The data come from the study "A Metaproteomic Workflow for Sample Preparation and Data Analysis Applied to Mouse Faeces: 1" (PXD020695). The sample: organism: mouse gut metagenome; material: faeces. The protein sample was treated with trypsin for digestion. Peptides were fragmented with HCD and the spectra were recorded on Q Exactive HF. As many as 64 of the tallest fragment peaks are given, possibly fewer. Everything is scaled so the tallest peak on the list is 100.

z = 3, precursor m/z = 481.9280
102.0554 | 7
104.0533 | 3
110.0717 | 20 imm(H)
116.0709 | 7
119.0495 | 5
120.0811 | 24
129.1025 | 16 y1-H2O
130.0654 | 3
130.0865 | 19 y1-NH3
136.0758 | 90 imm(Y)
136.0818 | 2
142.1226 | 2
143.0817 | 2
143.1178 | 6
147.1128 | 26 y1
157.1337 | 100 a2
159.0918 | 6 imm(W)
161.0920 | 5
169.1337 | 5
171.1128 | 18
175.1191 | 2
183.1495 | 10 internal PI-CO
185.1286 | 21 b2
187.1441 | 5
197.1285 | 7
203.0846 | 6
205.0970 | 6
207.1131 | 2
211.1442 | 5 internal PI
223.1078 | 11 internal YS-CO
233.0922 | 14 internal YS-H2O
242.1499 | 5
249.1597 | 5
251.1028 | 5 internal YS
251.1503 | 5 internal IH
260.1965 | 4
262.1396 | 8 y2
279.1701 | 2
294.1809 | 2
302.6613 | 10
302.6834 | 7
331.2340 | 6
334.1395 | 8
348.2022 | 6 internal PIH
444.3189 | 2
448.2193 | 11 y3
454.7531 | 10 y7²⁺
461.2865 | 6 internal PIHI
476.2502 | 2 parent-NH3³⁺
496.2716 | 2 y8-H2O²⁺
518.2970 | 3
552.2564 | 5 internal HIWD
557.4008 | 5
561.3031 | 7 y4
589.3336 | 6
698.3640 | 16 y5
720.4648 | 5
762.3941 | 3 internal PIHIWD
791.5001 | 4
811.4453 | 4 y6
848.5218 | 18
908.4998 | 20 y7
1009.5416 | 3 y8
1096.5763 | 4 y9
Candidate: ALYSTPIHIWDK [0.99]
Elemental formula: C69H102N16O18
Calculated mass: 1442.7558 Da
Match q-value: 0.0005
Stretches of unproven order: A1-L2